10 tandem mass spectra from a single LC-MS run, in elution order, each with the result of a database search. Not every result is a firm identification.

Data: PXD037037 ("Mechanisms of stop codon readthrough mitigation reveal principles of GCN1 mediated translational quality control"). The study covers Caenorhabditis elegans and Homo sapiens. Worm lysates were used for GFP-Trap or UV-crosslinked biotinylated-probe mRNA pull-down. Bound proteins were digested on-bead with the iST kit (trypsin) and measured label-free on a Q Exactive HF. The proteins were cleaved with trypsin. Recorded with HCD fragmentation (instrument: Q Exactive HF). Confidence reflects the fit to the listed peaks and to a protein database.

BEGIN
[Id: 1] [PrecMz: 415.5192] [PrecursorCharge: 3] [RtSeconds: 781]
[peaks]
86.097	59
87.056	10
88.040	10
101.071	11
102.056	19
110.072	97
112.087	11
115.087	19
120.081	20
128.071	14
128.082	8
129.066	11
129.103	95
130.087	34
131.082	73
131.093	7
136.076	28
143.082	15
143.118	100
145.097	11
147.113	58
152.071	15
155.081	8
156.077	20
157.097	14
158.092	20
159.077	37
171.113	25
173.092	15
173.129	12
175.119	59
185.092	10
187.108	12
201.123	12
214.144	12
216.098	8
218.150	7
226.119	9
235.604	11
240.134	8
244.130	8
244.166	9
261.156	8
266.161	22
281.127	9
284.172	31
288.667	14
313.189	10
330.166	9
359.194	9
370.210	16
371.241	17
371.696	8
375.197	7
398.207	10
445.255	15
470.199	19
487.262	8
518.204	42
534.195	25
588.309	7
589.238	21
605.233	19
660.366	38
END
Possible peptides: {"SAMENSYGWAK picked at isotope +1": "tentative, 40%"}
Explained peaks:
* 129.103 = y1-H2O
* 131.082 = a2
* 147.113 = y1
* 159.077 = b2
* 130.087 = y1-NH3
* 136.076 = Imm-Y
* 102.056 = Imm-E
* 201.123 = y2-NH3
* 87.056 = Imm-N
* 218.150 = y2

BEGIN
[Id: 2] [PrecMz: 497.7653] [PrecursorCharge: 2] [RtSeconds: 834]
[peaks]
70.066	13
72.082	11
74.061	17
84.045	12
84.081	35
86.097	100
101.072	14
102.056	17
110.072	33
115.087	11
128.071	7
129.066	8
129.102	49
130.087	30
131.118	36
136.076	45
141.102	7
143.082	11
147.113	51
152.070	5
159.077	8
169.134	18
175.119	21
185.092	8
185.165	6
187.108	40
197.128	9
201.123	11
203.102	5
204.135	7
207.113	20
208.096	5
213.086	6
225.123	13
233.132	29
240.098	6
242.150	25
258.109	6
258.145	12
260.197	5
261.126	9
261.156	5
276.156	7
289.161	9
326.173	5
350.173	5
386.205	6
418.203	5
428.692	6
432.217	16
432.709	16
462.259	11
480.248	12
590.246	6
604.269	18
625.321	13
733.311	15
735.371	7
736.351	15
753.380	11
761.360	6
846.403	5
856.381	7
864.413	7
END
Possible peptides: {"LQQYK(cm)EK": "leaning, 75%"}
Explained peaks:
* 86.097 = Imm-L/I
* 147.113 = y1
* 129.102 = y1-H2O
* 136.076 = Imm-Y
* 84.081 = Imm-K-NH3
* 130.087 = y1-NH3
* 242.150 = b2
* 102.056 = Imm-E
* 432.709 = y6-NH3²⁺
* 432.217 = y6-H2O²⁺
* 736.351 = y5-NH3
* 101.072 = Imm-Q
* 225.123 = b2-NH3
* 625.321 = y4
* 84.045 = Imm-E-H2O
* 258.145 = y2-H2O
* 753.380 = y5
* 462.259 = y3
* 735.371 = y5-H2O
* 864.413 = y6-NH3
* 276.156 = y2

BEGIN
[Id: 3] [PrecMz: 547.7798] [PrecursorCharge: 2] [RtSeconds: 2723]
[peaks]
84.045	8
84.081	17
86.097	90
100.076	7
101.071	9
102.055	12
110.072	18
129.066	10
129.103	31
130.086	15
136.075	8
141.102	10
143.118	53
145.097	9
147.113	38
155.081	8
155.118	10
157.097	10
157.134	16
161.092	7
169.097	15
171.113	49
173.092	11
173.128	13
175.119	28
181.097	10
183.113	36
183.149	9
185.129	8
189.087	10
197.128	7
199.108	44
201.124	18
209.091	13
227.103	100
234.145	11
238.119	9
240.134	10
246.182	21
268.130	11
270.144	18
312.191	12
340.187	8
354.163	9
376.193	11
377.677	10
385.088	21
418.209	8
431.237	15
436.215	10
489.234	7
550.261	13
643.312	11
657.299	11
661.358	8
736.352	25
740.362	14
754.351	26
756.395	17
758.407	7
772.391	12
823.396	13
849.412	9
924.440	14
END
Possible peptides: {"VATSSVNW(ox)SK": "fairly confident, 90%"}
Modifications: oxidation on W8
Precursor error: +4.3 ppm
Share of listed intensity explained: 25%
Protein match: ATP synthase subunit d, mitochondrial (atp-5, Q17763)
Explained peaks:
* 143.118 = a2
* 171.113 = b2
* 147.113 = y1
* 129.103 = y1-H2O
* 84.081 = Imm-K-NH3
* 130.086 = y1-NH3
* 924.440 = y8
* 550.261 = y4
* 823.396 = y7
* 234.145 = y2
* 436.215 = y3
* 418.209 = y3-H2O
* 489.234 = y9-H2O²⁺

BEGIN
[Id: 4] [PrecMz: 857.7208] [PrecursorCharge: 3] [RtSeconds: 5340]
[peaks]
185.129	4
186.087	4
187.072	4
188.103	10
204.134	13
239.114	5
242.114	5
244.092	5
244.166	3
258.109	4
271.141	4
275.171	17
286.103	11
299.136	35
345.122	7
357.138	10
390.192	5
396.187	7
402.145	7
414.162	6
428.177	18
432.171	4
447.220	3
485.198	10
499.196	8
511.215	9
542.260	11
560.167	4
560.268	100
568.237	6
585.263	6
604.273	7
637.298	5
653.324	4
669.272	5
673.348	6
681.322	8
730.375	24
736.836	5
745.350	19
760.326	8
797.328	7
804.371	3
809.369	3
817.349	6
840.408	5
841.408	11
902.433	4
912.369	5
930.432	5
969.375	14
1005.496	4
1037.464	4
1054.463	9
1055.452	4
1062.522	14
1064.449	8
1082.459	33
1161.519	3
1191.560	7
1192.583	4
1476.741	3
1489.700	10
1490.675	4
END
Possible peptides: {"C(cam)P(ox)AGPP(ox)GQDGLP(ox)GQEGFQGLP(ox)GDAGK": "leaning, 70%"}
Explained peaks:
* 560.268 = y6
* 299.136 = internal P(ox)GQ
* 1082.459 = b11
* 730.375 = y8
* 745.350 = y15²⁺
* 428.177 = internal P(ox)GQE
* 275.171 = y3
* 969.375 = b10
* 1062.522 = y11
* 204.134 = y2
* 286.103 = internal P(ox)GD
* 542.260 = y6-H2O
* 841.408 = y9-NH3
* 485.198 = internal P(ox)GQEG
* 1489.700 = y15
* 357.138 = internal P(ox)GDA
* 1054.463 = a11
* 511.215 = internal PP(ox)GQD
* 1064.449 = b11-H2O
* 499.196 = b5
* 1191.560 = y12
* 345.122 = b3
* 396.187 = internal PP(ox)GQ
* 402.145 = b4
* 797.328 = b8
* 568.237 = internal PP(ox)GQDG
* 414.162 = internal P(ox)GQD
* 673.348 = y7
* 736.836 = y15-NH3²⁺
* 669.272 = b7
* 242.114 = internal P(ox)AG
* 244.092 = internal QD
* 390.192 = y4
* 186.087 = internal GQ
* 258.109 = internal QE
* 1005.496 = y10
* 187.072 = internal EG
* 447.220 = y5
* 804.371 = y25³⁺

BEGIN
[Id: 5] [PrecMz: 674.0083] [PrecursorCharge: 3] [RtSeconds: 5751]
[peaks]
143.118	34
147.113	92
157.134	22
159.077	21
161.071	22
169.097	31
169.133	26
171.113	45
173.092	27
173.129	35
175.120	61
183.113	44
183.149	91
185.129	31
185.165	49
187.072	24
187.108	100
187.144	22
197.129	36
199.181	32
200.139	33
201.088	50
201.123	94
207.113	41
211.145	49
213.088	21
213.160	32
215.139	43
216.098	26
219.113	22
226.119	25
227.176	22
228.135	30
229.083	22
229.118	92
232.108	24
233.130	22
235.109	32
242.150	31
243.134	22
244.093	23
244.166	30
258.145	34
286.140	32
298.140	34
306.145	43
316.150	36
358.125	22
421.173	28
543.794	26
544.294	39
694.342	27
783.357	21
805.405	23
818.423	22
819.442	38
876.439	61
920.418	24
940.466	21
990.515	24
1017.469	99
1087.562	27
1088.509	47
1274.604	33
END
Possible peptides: {"LDSFAVIK(cm)APHTTESSMK": "leaning, 75%"}
Explained peaks:
* 1017.469 = y9
* 201.123 = a2
* 229.118 = b2
* 147.113 = y1
* 1088.509 = y10
* 306.145 = internal SFA
* 316.150 = b3
* 298.140 = b3-H2O
* 1274.604 = y11
* 421.173 = internal DSFA
* 694.342 = y12²⁺
* 920.418 = y8
* 783.357 = y7

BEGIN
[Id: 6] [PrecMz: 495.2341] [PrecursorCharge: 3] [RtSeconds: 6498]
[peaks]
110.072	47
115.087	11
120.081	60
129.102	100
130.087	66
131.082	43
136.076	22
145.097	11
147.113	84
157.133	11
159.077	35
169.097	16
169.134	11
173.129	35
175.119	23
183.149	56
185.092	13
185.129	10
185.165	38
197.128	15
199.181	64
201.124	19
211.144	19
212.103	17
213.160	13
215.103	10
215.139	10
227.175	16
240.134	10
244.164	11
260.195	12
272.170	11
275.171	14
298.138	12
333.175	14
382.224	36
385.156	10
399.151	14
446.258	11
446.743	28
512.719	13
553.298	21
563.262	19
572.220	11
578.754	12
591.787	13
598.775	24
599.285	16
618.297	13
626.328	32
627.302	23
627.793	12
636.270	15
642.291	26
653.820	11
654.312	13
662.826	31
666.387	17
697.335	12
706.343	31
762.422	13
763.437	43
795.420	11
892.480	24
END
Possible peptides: {"IVDTVDIEDIGEK + a calcium ion in place of two protons (+37.947 Da) (site open)": "tentative, 40%"}
Explained peaks:
* 129.102 = y1-H2O
* 147.113 = y1
* 130.087 = y1-NH3
* 185.165 = a2
* 636.270 = y11²⁺
* 333.175 = y3
* 213.160 = b2
* 578.754 = y10²⁺
* 446.258 = y4

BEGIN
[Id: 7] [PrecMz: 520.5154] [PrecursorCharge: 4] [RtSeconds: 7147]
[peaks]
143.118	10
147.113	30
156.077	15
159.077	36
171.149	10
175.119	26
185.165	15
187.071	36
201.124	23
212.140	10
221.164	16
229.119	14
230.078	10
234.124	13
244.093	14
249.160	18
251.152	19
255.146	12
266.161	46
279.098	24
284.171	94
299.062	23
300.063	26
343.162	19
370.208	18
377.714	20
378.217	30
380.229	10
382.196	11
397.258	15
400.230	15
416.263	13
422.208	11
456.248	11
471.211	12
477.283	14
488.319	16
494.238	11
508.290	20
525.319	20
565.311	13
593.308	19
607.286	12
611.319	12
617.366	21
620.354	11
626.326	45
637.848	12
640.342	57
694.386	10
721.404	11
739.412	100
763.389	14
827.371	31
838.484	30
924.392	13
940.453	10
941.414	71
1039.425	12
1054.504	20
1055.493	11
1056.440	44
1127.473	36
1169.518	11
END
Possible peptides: {"ADNGYRTAYDLVVDQIHK picked at isotope +1": "fairly confident, 95%"}
Modifications: none
Share of listed intensity explained: 43%
Protein match: Peptidase M16 N-terminal domain-containing protein (ucr-2.2, Q22370)
Explained peaks:
* 739.412 = y6
* 284.171 = y2
* 640.342 = y5
* 266.161 = y2-H2O
* 159.077 = a2
* 187.071 = b2
* 1127.473 = b10
* 147.113 = y1
* 838.484 = y7
* 508.290 = y4-NH3
* 525.319 = y4
* 593.308 = y15³⁺
* 343.162 = internal VDQ
* 370.208 = y6²⁺
* 397.258 = y3
* 494.238 = internal DQIH
* 456.248 = internal VDQI
* 721.404 = y6-H2O
* 380.229 = y3-NH3

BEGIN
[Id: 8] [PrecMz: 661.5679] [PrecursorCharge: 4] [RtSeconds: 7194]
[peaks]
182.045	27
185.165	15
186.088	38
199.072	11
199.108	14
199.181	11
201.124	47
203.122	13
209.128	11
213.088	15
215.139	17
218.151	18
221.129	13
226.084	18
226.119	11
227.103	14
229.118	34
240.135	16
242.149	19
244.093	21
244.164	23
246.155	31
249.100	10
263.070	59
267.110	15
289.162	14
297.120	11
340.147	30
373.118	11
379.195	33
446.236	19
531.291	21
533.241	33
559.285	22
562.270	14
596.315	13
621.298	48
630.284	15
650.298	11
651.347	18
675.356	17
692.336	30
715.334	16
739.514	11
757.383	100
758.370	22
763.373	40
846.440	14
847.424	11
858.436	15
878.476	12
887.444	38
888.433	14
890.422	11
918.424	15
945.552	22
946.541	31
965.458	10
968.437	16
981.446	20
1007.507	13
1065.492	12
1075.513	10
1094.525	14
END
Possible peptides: {"YQNRIPDPC(cam)N(deam)IGLNETPEIENR": "leaning, 80%"}
Explained peaks:
* 757.383 = y6
* 763.373 = b13-NH3²⁺
* 887.444 = b7
* 379.195 = y6²⁺
* 531.291 = y4
* 675.356 = b5
* 715.334 = b12²⁺
* 630.284 = b10²⁺
* 858.436 = y7
* 562.270 = b4
* 289.162 = y2
* 373.118 = internal DPC(cam)

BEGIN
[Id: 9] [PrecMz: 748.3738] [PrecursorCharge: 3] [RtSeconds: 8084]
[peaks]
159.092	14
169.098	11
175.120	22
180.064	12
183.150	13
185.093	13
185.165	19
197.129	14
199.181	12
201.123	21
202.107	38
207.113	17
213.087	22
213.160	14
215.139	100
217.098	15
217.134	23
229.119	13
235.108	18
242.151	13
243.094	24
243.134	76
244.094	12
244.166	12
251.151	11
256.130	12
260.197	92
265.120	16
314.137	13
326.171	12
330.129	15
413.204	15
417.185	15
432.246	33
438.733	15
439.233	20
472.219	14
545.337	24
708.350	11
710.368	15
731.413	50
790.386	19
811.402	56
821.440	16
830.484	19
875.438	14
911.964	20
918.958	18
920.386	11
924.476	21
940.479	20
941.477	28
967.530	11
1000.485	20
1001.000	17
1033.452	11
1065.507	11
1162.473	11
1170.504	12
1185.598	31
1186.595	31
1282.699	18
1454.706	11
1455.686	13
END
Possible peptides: {"IEYSGIC(cam)HSDLHVWLGDLK picked at isotope +1": "confident, 99%"}
Modifications: carbamidomethylation on C7
Share of listed intensity explained: 40%
Protein match: Alcohol dehydrogenase 1 (adh-1, Q17334)
Explained peaks:
* 215.139 = a2
* 260.197 = y2
* 243.134 = b2
* 731.413 = y6
* 432.246 = y4
* 545.337 = y5
* 1000.485 = y17²⁺
* 790.386 = y13²⁺
* 830.484 = y7
* 1282.699 = y11
* 918.958 = y16²⁺
* 710.368 = y12²⁺
* 875.438 = y15²⁺
* 159.092 = Imm-W
* 472.219 = internal WLGD
* 967.530 = y8
* 1162.473 = b10

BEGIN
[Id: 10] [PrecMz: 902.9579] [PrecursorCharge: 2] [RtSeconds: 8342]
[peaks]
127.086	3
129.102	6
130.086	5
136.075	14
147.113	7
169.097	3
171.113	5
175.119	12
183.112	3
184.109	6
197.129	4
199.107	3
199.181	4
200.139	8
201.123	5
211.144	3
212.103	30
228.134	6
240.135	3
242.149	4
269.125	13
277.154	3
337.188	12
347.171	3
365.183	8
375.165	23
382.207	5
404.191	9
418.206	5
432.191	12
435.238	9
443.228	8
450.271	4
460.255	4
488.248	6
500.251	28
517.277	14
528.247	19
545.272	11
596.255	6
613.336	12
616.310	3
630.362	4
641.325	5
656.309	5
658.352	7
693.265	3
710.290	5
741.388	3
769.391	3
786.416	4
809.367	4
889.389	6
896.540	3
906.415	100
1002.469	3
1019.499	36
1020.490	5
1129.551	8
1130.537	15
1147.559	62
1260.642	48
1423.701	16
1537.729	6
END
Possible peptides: {"LGPNYIQLPVN(deam)C(cam)PYR": "fairly confident, 95%"}
Modifications: deamidation on N11 and carbamidomethylation on C12
Precursor error: +1.9 ppm
Share of listed intensity explained: 76%
Explained peaks:
* 906.415 = y7
* 1147.559 = y9
* 1260.642 = y10
* 1019.499 = y8
* 212.103 = internal PN
* 375.165 = internal PNY
* 528.247 = b5-NH3
* 1423.701 = y11
* 1130.537 = y9-NH3
* 517.277 = a5
* 136.075 = Imm-Y
* 269.125 = internal GPN
* 175.119 = y1
* 432.191 = internal GPNY
* 545.272 = b5
* 435.238 = y3
* 365.183 = b4-NH3
* 658.352 = b6
* 889.389 = y7-NH3
* 488.248 = internal PNYI
* 1537.729 = y12
* 184.109 = internal PN-CO
* 641.325 = b6-NH3
* 418.206 = y3-NH3
* 382.207 = b4
* 171.113 = b2
* 710.290 = y5
* 242.149 = internal IQ
* 809.367 = y6
* 786.416 = b7
* 630.362 = a6
* 197.129 = internal PV
* 616.310 = internal PNYIQ
* 1002.469 = y8-NH3
* 211.144 = internal LP
* 693.265 = y5-NH3
* 277.154 = internal YI